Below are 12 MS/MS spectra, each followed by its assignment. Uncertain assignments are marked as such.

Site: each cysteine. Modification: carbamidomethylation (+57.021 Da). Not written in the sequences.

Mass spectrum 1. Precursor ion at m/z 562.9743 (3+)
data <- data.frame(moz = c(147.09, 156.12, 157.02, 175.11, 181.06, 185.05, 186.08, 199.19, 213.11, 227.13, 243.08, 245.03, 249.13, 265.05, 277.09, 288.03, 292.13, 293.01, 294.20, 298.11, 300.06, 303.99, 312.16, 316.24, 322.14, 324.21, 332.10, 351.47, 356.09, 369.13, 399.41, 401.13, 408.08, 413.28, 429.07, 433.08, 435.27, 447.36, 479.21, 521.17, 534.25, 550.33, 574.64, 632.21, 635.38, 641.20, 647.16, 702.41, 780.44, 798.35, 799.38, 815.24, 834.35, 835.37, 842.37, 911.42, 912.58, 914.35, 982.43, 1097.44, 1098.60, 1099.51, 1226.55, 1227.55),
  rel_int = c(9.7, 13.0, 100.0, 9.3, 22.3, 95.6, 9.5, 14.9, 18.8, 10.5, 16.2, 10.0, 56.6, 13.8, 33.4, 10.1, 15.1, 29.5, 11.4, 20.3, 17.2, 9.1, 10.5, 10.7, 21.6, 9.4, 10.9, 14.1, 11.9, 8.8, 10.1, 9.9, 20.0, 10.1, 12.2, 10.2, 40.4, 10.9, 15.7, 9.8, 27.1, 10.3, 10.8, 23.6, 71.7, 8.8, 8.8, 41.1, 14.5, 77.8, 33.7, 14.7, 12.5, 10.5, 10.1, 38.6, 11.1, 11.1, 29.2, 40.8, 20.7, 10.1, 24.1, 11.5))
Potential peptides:
* ALLYEDALYTVLHR[Label:13C(6)15N(4)], very strong, 99%
Theoretical neutral mass: 1685.9016 Da
Cleavages seen: 10 of 13
Species: Homo sapiens
Order taken from the database: A1-L3, H13-R14
Explained peaks: 157.02 is a2, 185.05 is y1 or b2, 798.35 is y6, 635.38 is y5, 1097.44 is y9, 435.27 is y3, 911.42 is y7, 799.38 is y6 M+1, 982.43 is y8, 534.25 is y4, 1226.55 is y10, 322.14 is y2, 1098.60 is y9 M+1, 298.11 is b3, 1227.55 is y10 M+1, 912.58 is y7 M+1, 447.36 is y7-H2O++

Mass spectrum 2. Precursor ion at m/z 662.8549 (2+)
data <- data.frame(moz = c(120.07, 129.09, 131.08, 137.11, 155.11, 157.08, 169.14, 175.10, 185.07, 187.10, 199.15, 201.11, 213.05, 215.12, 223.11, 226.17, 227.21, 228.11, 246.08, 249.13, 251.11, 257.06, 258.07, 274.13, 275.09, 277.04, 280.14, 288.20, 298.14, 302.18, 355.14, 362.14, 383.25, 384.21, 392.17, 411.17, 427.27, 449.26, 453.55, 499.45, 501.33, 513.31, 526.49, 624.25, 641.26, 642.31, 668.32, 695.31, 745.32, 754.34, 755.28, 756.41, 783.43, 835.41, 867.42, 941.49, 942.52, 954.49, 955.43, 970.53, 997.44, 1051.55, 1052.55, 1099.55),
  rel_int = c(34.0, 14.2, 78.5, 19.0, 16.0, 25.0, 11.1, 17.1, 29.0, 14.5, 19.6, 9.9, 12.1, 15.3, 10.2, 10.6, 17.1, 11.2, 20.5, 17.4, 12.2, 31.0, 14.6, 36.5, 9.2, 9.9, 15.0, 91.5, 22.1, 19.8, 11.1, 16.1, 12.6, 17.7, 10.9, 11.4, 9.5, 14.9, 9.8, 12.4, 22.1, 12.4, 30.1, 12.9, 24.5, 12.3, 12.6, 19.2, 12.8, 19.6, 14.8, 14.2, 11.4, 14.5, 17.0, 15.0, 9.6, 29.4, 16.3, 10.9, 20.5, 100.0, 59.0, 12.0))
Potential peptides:
* LCPSLIQESAAK[Label:13C(6)15N(2)], very strong, 99%
Theoretical neutral mass: 1323.6948 Da
Cleavages seen: 9 of 11
Species: Homo sapiens
Order taken from the database: L1-C2, S9-A10
Explained peaks: 1051.55 is y10, 1052.55 is y10 M+1, 274.13 is b2, 526.49 is y10++, 954.49 is y9, 641.26 is y6, 246.08 is a2, 754.34 is y7, 137.11 is y1-H2O, 384.21 is y4, 867.42 is y8, 955.43 is y9 M+1, 155.11 is y1, 941.49 is b8, 280.14 is y3-NH3, 624.25 is y6-NH3, 513.31 is y5, 642.31 is y6 M+1, 1099.55 is b10, 226.17 is y2, 942.52 is b8 M+1

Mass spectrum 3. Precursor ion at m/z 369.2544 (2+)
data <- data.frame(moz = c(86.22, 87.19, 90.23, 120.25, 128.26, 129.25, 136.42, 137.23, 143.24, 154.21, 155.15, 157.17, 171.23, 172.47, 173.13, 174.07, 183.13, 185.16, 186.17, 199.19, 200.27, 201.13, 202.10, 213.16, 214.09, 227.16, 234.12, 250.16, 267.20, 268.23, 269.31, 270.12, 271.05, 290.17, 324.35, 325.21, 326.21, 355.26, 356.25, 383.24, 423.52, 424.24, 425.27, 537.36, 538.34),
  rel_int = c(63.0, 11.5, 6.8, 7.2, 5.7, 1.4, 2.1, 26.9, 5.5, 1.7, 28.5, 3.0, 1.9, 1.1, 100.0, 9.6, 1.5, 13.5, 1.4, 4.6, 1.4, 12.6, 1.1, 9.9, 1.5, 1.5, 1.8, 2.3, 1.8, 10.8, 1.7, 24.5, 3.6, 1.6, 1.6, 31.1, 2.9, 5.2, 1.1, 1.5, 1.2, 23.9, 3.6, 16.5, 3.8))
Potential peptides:
* SLIVGLK[Label:13C(6)15N(2)], very strong, 99%
Theoretical neutral mass: 736.4938 Da
Cleavages seen: 5 of 6
Species: Homo sapiens
Order taken from the database: S1-L2
Explained peaks: 173.13 is a2, 86.22 is imm(L/I), 325.21 is y3, 155.15 is y1, 424.24 is y4, 537.36 is y5, 201.13 is b2, 268.23 is y2, 538.34 is y5 M+1, 425.27 is y4 M+1, 250.16 is y2-H2O

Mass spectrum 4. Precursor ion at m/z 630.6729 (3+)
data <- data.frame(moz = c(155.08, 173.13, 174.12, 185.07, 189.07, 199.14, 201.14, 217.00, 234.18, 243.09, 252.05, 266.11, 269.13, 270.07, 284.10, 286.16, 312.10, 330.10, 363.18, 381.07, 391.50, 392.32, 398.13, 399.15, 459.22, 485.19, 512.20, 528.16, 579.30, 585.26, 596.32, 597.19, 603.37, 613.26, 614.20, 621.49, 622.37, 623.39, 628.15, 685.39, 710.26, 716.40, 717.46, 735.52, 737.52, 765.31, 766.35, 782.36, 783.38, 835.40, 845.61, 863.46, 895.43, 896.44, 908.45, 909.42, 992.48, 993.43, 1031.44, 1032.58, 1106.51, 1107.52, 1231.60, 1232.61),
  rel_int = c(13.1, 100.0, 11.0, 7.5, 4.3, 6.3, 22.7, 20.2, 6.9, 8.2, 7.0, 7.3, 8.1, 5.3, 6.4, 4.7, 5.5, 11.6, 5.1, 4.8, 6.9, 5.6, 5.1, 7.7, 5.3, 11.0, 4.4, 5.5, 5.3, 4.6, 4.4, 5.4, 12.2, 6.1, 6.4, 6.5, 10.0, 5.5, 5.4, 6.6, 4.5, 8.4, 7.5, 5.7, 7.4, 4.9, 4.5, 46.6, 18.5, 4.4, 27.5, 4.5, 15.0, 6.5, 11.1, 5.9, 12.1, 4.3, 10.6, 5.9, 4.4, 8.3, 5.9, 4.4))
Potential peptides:
* SLSELESLK[Label:13C(6)15N(2)]LPAESNEK[Label:13C(6)15N(2)], very strong, 99%
Theoretical neutral mass: 1888.9964 Da
Cleavages seen: 12 of 16
Species: Homo sapiens
Order taken from the database: S1-L2, S3-E4, L5-E6, S7-L8
Explained peaks: 173.13 is a2, 782.36 is y7, 845.61 is y15++, 201.14 is b2, 783.38 is y7 M+1, 895.43 is y8, 155.08 is y1, 603.37 is b11++, 330.10 is b6++, 485.19 is y4, 1031.44 is y9, 243.09 is y4++, 399.15 is b4-H2O, 737.52 is y13++, 266.11 is y2-H2O, 685.39 is y6, 896.44 is y8 M+1, 284.10 is y2, 614.20 is y5, 1231.60 is y11, 1032.58 is y9 M+1, 597.19 is y5-NH3, 398.13 is y3, 765.31 is y7-NH3, 512.20 is b5-H2O, 1232.61 is y11 M+1

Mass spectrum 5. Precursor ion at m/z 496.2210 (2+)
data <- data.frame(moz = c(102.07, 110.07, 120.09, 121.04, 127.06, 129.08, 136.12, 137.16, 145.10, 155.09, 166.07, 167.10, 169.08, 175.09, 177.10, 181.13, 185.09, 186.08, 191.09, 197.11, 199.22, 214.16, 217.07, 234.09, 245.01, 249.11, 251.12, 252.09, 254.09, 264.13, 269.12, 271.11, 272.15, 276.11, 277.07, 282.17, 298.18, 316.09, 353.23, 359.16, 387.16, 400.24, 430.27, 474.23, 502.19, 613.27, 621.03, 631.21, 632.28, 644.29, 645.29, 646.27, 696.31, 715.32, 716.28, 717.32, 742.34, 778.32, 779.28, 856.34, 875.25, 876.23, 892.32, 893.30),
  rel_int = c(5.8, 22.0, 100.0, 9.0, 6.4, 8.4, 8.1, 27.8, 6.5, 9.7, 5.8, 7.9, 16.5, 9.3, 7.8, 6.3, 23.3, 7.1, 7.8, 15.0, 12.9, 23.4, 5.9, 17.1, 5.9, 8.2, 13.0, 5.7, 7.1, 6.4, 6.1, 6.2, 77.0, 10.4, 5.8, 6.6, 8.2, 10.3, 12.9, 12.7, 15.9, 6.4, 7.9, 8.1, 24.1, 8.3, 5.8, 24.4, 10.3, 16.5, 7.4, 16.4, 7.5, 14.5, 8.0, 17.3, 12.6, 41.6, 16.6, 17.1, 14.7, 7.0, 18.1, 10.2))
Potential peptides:
* VNFEDDSR[Label:13C(6)15N(4)], very strong, 99%
Theoretical neutral mass: 990.4282 Da
Cleavages seen: 7 of 7
Species: Homo sapiens
Order taken from the database: none
Explained peaks: 120.09 is imm(F), 272.15 is y2, 778.32 is y6, 631.21 is y5, 502.19 is y4, 214.16 is b2, 185.09 is y1, 892.32 is y7, 779.28 is y6 M+1, 387.16 is y3, 197.11 is b2-NH3, 632.28 is y5 M+1, 316.09 is y5++, 893.30 is y7 M+1, 613.27 is y5-H2O, 167.10 is y1-H2O, 254.09 is y2-H2O

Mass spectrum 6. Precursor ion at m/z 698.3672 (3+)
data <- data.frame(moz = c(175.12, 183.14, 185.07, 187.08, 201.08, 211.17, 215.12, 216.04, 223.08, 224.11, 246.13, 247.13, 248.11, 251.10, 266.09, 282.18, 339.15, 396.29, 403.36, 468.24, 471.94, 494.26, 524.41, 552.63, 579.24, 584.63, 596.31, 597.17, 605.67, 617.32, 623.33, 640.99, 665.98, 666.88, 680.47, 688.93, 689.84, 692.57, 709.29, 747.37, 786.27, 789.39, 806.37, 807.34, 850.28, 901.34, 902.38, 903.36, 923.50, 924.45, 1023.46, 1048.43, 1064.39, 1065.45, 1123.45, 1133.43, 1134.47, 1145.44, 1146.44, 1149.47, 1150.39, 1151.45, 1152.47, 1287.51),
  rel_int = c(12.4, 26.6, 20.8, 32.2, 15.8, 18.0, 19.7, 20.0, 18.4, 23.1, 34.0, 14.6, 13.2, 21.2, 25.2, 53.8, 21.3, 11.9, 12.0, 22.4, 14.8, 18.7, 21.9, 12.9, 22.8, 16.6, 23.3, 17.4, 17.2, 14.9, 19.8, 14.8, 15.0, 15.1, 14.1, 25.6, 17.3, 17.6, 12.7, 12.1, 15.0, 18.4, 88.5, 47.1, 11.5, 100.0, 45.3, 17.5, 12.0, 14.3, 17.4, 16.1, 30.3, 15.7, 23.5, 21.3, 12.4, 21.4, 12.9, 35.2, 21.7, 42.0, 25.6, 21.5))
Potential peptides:
* VR[Label:13C(6)15N(4)]IDEYDYSK[Label:13C(6)15N(2)]PIQGQQK[Label:13C(6)15N(2)], very strong, 99%
Theoretical neutral mass: 2092.0799 Da
Cleavages seen: 11 of 16
Species: Homo sapiens
Order taken from the database: V1-R2, I3-D4, G14-K17
Explained peaks: 901.34 is b7, 806.37 is y7, 807.34 is y7 M+1, 902.38 is b7 M+1, 1151.45 is b9, 1064.39 is b8, 1152.47 is b9 M+1, 266.09 is b2, 596.31 is y5, 579.24 is y5-NH3, 468.24 is y4, 1287.51 is b10, 1133.43 is b9-H2O, 623.33 is b5, 494.26 is b4, 789.39 is y7-NH3, 1065.45 is b8 M+1, 786.27 is b6, 471.94 is y8++, 709.29 is y6, 1134.47 is b9-H2O M+1

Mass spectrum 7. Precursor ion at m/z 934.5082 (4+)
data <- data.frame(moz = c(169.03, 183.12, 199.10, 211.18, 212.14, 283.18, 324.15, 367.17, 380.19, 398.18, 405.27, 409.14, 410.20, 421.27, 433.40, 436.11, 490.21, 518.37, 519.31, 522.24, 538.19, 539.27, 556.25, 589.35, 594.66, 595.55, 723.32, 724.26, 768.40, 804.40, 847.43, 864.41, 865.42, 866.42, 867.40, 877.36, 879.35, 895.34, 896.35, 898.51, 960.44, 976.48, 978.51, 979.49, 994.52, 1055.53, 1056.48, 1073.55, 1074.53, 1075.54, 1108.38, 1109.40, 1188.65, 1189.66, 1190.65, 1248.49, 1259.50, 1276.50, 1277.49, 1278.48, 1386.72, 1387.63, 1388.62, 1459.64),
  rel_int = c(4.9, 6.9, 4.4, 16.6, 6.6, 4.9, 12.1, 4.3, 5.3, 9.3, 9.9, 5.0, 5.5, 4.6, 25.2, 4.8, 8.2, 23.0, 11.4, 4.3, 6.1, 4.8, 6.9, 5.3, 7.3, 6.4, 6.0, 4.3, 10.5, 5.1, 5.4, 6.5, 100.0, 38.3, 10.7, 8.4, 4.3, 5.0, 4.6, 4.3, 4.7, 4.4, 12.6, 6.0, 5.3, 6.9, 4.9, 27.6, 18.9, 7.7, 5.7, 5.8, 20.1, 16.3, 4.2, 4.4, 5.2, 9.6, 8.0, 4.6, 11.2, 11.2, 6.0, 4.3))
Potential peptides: unidentified

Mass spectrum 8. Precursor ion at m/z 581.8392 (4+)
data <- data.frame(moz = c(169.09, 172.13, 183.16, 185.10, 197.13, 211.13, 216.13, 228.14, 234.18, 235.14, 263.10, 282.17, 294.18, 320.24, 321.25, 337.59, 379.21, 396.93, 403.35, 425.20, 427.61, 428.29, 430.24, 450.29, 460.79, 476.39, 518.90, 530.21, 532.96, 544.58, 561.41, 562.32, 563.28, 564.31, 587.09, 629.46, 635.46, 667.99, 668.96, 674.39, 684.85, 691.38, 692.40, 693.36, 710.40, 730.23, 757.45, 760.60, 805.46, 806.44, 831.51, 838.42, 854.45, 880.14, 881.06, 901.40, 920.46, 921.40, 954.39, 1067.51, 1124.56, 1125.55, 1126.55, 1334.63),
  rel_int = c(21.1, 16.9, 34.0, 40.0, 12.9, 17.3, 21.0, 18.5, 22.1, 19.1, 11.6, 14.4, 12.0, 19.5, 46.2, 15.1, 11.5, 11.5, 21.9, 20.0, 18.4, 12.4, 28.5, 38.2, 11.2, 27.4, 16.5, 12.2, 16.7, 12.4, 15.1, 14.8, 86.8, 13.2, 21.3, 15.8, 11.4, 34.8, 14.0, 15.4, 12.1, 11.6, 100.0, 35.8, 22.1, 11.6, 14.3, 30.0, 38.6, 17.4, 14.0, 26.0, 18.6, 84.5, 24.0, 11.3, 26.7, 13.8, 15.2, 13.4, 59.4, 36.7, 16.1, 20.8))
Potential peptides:
* K[Label:13C(6)15N(2)]PPVK[Label:13C(6)15N(2)]PPTEPIGFDLEIEK[Label:13C(6)15N(2)]R[Label:13C(6)15N(4)], very strong, 99%
Theoretical neutral mass: 2323.3241 Da
Cleavages seen: 16 of 19
Species: Homo sapiens
Order taken from the database: P3-V4, P7-E9
Explained peaks: 692.40 is y5, 563.28 is y4, 880.14 is y15++, 1124.56 is y9, 321.25 is y2, 185.10 is y1, 805.46 is y6, 450.29 is y3, 1125.55 is y9 M+1, 693.36 is y5 M+1, 667.99 is y11++, 760.60 is b14++ or b7, 430.24 is b4, 920.46 is y7, 234.18 is b2, 403.35 is y6++, 587.09 is y15+++, 216.13 is b2-H2O or b4++, 1334.63 is y11, 806.44 is y6 M+1, 629.46 is b12++, 674.39 is y5-H2O, 282.17 is y4++, 831.51 is y14++, 921.40 is y7 M+1, 1067.51 is y8, 564.31 is y4 M+1, 544.58 is b10++, 730.23 is y19+++, 635.46 is a6, 460.79 is y7++

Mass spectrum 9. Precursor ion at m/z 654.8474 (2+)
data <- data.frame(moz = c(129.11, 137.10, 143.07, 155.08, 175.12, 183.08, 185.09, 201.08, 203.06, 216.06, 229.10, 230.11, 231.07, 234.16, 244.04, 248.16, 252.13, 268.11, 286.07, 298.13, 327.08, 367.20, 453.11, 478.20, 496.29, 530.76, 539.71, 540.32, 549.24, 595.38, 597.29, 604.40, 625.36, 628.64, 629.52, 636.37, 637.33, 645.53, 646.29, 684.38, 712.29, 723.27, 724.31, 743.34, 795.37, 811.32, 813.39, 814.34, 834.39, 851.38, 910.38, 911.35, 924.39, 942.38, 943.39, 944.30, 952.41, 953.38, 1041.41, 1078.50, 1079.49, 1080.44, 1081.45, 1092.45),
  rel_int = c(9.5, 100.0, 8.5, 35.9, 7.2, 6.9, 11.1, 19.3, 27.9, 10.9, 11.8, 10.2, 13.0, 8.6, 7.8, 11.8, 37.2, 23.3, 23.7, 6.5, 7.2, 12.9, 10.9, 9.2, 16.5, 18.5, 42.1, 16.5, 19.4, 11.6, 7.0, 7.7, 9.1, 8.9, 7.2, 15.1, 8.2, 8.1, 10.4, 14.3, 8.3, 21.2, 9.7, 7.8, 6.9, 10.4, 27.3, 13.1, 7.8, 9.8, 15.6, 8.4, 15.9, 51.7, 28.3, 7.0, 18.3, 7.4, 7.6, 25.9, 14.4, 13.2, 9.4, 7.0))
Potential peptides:
* TEK[Label:13C(6)15N(2)]EESTEVLK[Label:13C(6)15N(2)], very strong, 99%
Theoretical neutral mass: 1307.6791 Da
Cleavages seen: 7 of 10
Species: Homo sapiens
Order taken from the database: K3-E4, T7-V9
Explained peaks: 137.10 is y1-H2O, 942.38 is y8 or b8, 539.71 is y9++, 155.08 is y1, 203.06 is a2, 813.39 is y7, 1078.50 is y9, 268.11 is y2, 496.29 is y4 or b4, 924.39 is b8-H2O or y8-H2O, 1079.49 is y9 M+1, 684.38 is y6, 814.34 is y7 M+1, 231.07 is b2, 367.20 is b3 or y3, 478.20 is b4-H2O, 625.36 is b5, 712.29 is b6, 604.40 is y10++, 1041.41 is b9

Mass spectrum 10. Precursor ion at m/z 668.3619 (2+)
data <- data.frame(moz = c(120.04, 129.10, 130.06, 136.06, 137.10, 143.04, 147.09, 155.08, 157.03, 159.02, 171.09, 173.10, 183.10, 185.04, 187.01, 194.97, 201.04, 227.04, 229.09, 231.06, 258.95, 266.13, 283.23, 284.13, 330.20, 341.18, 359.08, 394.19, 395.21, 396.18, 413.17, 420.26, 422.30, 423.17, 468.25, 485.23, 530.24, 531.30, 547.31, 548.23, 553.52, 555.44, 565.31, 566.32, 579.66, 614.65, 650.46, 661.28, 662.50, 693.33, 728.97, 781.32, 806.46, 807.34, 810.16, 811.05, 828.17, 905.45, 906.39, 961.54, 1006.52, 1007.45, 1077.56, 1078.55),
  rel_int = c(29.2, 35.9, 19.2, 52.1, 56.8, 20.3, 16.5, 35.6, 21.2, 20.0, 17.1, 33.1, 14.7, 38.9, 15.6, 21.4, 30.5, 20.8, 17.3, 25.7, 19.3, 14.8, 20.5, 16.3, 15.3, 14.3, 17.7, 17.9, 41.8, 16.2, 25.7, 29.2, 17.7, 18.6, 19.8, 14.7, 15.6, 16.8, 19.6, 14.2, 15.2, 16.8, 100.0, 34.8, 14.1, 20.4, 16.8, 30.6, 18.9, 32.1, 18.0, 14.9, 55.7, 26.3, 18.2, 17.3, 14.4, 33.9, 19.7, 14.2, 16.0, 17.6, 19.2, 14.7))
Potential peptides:
* EEATVLQPPVSR[Label:13C(6)15N(4)], very strong, 99%
Theoretical neutral mass: 1334.7069 Da
Cleavages seen: 8 of 11
Species: Homo sapiens
Order taken from the database: P9-S11
Explained peaks: 565.31 is y5, 806.46 is y7, 185.04 is y1, 566.32 is y5 M+1, 905.45 is y8, 693.33 is y6, 807.34 is y7 M+1, 413.17 is b4-H2O, 231.06 is a2, 468.25 is y4, 906.39 is y8 M+1, 547.31 is y5-H2O, 258.95 is b2, 1077.56 is y10, 1006.52 is y9, 530.24 is b5, 330.20 is b3, 1078.55 is y10 M+1

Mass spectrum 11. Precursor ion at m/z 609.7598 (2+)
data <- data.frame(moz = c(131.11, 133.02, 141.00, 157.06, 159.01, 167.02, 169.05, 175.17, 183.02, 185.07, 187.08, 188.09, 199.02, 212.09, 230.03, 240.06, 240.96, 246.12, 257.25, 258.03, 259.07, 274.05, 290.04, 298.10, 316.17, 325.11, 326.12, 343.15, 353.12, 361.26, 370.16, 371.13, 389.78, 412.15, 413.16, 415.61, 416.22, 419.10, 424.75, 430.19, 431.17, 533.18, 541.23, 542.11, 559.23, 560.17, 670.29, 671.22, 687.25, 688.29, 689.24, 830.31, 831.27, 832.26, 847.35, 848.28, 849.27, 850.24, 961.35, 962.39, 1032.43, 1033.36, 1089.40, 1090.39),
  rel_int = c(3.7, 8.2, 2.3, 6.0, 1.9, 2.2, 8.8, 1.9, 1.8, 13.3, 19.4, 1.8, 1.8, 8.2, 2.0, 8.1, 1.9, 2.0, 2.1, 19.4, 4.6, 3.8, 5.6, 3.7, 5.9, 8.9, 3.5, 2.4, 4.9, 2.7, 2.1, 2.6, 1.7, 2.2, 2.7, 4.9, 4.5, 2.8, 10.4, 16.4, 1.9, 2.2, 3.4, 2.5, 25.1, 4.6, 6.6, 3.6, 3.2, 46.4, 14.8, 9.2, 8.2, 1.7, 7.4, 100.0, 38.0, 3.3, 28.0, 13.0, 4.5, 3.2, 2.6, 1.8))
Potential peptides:
* EGALCEENMR[Label:13C(6)15N(4)], very strong, 99%
Theoretical neutral mass: 1217.5044 Da
Cleavages seen: 9 of 9
Species: Homo sapiens
Order taken from the database: none
Explained peaks: 848.28 is y6, 688.29 is y5, 849.27 is y6 M+1, 961.35 is y7, 559.23 is y4, 258.03 is b3, 187.08 is b2, 430.19 is y3, 689.24 is y5 M+1, 185.07 is y1, 962.39 is y7 M+1, 424.75 is y6++, 830.31 is y6-H2O, 169.05 is b2-H2O, 240.06 is b3-H2O, 670.29 is y5-H2O, 316.17 is y2, 353.12 is b4-H2O, 560.17 is y4 M+1, 1032.43 is y8, 298.10 is y2-H2O, 541.23 is y4-H2O, 1033.36 is y8 M+1, 413.16 is y3-NH3, 1089.40 is y9, 371.13 is b4, 343.15 is a4, 167.02 is y1-H2O, 412.15 is y3-H2O, 230.03 is a3, 159.01 is a2, 431.17 is y3 M+1, 1090.39 is y9 M+1

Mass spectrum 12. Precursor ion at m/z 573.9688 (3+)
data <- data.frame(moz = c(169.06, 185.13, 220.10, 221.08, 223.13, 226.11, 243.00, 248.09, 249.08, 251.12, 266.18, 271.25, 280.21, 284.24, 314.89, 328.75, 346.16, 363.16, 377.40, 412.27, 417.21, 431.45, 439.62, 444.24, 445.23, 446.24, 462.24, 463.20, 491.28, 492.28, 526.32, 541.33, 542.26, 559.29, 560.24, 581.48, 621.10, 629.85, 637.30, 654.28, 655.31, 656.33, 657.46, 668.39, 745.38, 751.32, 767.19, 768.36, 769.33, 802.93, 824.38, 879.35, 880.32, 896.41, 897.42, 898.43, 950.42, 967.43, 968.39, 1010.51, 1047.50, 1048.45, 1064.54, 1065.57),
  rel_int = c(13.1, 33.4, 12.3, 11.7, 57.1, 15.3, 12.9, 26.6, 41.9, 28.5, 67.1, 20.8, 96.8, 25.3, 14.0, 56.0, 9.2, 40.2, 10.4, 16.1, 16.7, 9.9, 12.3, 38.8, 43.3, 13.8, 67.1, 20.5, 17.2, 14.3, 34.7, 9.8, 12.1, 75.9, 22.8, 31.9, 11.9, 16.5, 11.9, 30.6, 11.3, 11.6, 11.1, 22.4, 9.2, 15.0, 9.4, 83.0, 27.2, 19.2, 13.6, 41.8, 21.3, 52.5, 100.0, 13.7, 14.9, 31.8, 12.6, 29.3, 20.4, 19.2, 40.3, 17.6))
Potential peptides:
* QHPVPPPAQNQNQVR[Label:13C(6)15N(4)], very strong, 99%
Theoretical neutral mass: 1718.8840 Da
Cleavages seen: 12 of 14
Species: Homo sapiens
Order taken from the database: Q1-P3
Explained peaks: 280.21 is b5++, 768.36 is y6, 559.29 is b5, 266.18 is b2 or y2-H2O, 462.24 is b4, 328.75 is b6++, 896.41 is y7, 445.23 is b4-NH3, 249.08 is b2-NH3, 1064.54 is y9, 363.16 is b3, 444.24 is b4-H2O, 526.32 is y4, 185.13 is y1, 581.48 is y10++, 967.43 is y8, 654.28 is y5, 769.33 is y6 M+1, 248.09 is b2-H2O, 284.24 is y2, 560.24 is b5 M+1, 463.20 is b4 M+1, 1047.50 is y9-NH3, 1065.57 is y9 M+1, 629.85 is y11++, 412.27 is y3, 751.32 is y6-NH3, 950.42 is y8-NH3, 446.24 is b4-NH3 M+1, 824.38 is b8, 968.39 is y8 M+1, 542.26 is b5-NH3, 637.30 is y5-NH3, 656.33 is b6, 655.31 is y5 M+1, 377.40 is b7++, 541.33 is b5-H2O, 346.16 is b3-NH3

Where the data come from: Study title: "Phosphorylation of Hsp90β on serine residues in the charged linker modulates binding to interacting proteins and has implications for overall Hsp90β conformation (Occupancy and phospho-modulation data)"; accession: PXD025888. Taxon: Homo sapiens. Hsp90β immunopurified, SDS-PAGE, trypsin/LysC digestion, SILAC heavy reference mixed 1:1; or miST digestion with TiO2 phosphopeptide enrichment. Orbitrap Fusion, nanoLC C18, PRM or DDA. Acquisition was done on Orbitrap Fusion. Fragment masses are of low resolution, good to about 0.5 m/z.